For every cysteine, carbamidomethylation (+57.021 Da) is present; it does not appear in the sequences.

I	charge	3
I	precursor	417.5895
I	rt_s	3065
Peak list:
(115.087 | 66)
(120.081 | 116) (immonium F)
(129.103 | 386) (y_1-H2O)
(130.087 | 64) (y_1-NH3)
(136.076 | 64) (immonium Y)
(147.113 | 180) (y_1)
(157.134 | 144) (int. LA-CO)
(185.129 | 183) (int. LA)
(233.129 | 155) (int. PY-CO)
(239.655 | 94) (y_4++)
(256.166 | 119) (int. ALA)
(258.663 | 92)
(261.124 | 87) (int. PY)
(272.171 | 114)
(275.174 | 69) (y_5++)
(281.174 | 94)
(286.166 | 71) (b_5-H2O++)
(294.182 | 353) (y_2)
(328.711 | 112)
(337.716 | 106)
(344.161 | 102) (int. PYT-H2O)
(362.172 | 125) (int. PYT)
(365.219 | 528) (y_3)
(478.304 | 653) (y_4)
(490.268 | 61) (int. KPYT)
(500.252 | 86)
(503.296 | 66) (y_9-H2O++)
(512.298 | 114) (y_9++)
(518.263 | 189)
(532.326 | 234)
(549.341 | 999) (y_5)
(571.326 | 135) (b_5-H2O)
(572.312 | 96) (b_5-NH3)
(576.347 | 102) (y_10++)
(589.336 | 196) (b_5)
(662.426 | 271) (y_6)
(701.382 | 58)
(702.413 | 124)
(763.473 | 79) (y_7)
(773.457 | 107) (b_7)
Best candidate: VKPYTLALAFK, 99%
Error: +2.6 ppm; Explained intensity: 82%; Cleavages seen: 9 of 10

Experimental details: Sampled organism(s): Homo sapiens. Fragment ions were generated by HCD.